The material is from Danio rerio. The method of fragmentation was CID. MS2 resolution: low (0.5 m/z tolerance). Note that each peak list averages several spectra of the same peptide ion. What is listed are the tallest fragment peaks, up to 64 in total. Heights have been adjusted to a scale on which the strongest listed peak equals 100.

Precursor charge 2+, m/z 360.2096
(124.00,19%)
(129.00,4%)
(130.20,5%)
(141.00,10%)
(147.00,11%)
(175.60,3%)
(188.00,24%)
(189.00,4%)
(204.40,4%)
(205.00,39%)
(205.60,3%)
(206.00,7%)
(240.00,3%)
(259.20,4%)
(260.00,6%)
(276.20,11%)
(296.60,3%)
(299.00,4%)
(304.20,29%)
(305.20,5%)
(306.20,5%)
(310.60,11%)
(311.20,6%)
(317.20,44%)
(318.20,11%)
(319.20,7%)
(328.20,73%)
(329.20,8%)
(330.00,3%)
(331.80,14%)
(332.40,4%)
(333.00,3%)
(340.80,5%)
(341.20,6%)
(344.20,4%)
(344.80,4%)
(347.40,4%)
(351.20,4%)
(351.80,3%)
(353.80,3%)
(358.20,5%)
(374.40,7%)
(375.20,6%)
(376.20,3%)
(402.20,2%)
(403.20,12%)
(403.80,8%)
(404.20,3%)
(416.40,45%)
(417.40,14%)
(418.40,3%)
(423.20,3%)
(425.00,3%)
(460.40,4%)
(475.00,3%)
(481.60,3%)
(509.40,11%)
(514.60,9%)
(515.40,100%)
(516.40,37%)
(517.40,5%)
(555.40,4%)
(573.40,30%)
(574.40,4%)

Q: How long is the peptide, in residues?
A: Number of residues: 7.

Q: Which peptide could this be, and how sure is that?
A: GM[+15.9949]VVGIK
P(correct): 99%
Close rivals: none in contention

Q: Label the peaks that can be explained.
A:
  147.00 y1
  317.20 y3
  416.40 y4
  515.40 y5
  331.80 y6^2
  205.00 b2
  304.20 b3
  403.20 b4
  573.40 b6
  555.40 b6-H2O
  276.20 a3
  417.40 y4 13C
  516.40 y5 13C
  574.40 b6 13C

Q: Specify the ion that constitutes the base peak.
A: Ion: y5. m/z: 515.40. Corresponds to the last 5 residues (VVGIK), charge 1+.

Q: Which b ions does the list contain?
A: b2, b3, b4 and b6.

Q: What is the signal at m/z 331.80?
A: For m/z 331.80, the assignment is y6^2: the last 6 residues (MVVGIK), charge 2+.